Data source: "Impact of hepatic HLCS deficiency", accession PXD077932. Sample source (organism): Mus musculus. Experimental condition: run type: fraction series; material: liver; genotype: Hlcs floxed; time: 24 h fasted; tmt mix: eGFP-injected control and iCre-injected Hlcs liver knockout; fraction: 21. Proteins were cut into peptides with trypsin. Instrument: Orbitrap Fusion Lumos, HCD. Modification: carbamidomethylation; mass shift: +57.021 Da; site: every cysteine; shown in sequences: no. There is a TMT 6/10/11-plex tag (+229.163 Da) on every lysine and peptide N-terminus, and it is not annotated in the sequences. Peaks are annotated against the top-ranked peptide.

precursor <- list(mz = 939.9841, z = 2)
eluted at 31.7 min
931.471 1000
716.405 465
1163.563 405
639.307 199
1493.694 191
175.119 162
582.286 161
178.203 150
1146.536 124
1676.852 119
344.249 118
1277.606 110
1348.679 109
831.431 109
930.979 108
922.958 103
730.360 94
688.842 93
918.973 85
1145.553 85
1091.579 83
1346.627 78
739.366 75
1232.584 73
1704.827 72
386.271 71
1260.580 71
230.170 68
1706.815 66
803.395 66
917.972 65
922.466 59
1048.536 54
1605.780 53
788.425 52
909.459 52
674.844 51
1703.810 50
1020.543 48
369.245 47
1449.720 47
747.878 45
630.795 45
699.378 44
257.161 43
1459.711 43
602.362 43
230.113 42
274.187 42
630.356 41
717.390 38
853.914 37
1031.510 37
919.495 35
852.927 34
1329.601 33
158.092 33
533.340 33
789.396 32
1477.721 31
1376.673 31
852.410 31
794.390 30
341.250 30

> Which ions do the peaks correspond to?
158.092 is y1-NH3; 175.119 is y1; 230.113 is internal TQ; 230.170 is tag ion; 257.161 is y2-NH3; 274.187 is y2; 386.271 is b1; 533.340 is b2; 582.286 is b8++; 602.362 is y5; 630.356 is b3-NH3; 630.795 is b9-NH3++; 639.307 is b9++; 688.842 is b10++; 699.378 is y6-NH3; 716.405 is y6; 717.390 is b4-NH3; 730.360 is b11-H2O++; 739.366 is b11++; 788.425 is b5-NH3; 794.390 is b12-H2O++; 803.395 is b12++; 831.431 is y7; 852.927 is b13++; 919.495 is b6; 930.979 is p-H2O++; 931.471 is p-NH3++; 1020.543 is a7; 1031.510 is b7-NH3; 1048.536 is b7; 1145.553 is y10; 1146.536 is b8-NH3; 1163.563 is b8; 1232.584 is y11; 1260.580 is b9-NH3; 1277.606 is b9; 1329.601 is y12-NH3; 1346.627 is y12; 1348.679 is a10; 1376.673 is b10; 1449.720 is a11; 1459.711 is b11-H2O; 1477.721 is b11; 1493.694 is y13; 1605.780 is b12

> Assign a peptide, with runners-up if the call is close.
RFNSANEDNVTQVR (confidence 99%)